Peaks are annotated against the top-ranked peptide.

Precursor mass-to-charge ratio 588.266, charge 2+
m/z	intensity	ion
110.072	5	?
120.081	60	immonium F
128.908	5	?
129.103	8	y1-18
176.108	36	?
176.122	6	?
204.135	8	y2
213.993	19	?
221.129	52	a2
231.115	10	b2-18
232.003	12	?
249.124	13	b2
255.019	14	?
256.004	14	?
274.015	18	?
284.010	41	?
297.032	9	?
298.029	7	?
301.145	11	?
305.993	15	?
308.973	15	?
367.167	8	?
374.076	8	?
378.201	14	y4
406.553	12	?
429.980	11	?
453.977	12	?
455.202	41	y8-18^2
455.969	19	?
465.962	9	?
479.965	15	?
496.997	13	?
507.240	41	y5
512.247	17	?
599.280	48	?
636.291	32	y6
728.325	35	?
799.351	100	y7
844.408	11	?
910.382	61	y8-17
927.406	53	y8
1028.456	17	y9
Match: FTQYEESSGK
Posterior probability: 99%
Elemental formula: C51H74N12O20 | Calculated monoisotopic mass: 1174.5142 Da | Explained intensity: 53% | Backbone bonds with an ion: 7 of 9 | Order not fixed by the main ion series: G9-K10

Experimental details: Source organism: Homo sapiens. Method used for fragmentation: HCD.